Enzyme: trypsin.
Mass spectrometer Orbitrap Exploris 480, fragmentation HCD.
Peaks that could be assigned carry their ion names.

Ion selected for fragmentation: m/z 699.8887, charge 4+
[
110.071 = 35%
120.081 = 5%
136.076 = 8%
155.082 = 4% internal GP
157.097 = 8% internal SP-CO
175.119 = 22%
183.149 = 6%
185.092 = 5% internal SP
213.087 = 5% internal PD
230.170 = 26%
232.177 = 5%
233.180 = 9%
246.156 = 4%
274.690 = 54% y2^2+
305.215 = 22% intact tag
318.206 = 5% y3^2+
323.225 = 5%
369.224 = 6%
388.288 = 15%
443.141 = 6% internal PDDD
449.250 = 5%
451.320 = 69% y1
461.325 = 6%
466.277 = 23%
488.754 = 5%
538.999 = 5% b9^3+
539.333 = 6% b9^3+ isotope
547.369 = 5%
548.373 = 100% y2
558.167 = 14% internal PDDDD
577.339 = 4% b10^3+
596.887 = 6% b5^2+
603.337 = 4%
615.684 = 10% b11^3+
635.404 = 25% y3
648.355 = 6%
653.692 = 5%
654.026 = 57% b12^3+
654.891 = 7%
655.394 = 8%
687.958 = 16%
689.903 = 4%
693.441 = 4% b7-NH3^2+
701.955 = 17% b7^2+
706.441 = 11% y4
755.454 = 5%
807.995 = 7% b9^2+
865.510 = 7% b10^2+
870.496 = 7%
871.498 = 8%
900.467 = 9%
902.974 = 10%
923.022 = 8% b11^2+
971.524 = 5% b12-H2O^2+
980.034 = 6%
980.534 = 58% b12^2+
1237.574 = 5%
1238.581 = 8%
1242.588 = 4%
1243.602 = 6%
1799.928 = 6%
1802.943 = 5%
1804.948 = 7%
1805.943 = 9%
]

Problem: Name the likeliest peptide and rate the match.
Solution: [+304.2071]-RK[+304.2071]ELGPLPDDDDMASPK[+304.2071] (confident)